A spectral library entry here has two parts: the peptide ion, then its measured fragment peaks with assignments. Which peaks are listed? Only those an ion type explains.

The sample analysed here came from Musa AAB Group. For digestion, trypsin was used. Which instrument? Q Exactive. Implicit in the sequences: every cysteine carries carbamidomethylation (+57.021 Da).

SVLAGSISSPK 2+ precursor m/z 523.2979
<pre>
86.097 83 = imm. L/I
129.100 27 = y1-18
130.087 13 = y1-17
147.112 13 = y1
159.112 100 = a2
187.107 67 = b2
201.123 21 = int(SI)
244.164 14 = y2
329.181 2 = y7-18^2+
331.197 5 = y3
371.228 4 = b4
418.230 4 = y4
430.247 3 = y9^2+
531.313 3 = y5
618.345 3 = y6
675.366 34 = y7
746.403 33 = y8
859.488 29 = y9
</pre>
Reliability: 99%